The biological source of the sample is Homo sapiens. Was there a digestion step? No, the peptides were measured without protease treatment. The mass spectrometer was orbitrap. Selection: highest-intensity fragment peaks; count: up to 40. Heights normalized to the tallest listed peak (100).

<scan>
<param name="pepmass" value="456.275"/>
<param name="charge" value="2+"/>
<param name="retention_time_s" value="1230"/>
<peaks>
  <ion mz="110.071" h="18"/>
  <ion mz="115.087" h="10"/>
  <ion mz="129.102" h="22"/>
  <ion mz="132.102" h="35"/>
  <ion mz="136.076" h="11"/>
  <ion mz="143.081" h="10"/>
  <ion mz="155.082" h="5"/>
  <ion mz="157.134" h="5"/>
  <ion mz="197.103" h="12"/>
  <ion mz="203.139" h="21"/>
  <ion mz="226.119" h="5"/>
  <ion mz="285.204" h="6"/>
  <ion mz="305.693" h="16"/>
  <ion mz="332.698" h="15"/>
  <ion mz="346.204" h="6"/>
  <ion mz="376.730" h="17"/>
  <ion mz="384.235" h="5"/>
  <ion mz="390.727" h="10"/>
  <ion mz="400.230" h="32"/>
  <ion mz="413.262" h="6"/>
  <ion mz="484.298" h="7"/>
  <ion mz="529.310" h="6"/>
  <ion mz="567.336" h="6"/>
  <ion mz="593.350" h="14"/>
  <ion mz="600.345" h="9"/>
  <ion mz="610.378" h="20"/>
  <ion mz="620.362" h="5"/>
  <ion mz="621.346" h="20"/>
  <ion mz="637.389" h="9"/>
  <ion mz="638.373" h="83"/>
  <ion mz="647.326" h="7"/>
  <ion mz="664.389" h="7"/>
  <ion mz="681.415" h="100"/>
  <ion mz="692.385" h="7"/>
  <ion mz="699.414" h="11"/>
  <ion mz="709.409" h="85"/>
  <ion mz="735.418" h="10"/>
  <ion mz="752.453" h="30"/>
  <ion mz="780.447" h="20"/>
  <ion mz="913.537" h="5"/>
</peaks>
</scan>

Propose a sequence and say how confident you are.
KRQPGAAAL
Confidence: 98%
Other contenders: none

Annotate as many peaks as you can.
681.415 a(7), 709.409 b(7), 638.373 b(6), 132.102 y(1), 752.453 a(8), 203.139 y(2), 610.378 a(6), 621.346 b(6)-NH3, 780.447 b(8), 143.081 int. AA, 115.087 int. AA-CO, 390.727 b(8)^2, 692.385 b(7)-NH3, 567.336 b(5), 346.204 b(7)-H2O^2, 285.204 b(2), 413.262 b(3), 155.082 int. PG, 620.362 b(6)-H2O, 226.119 int. QP
Likely also present: GRVAPRSGL, charge 2, m/z 456.77; its peaks: 384.235 b(4), 529.310 y(5), 600.345 y(6), 637.389 b(6), 699.414 y(7)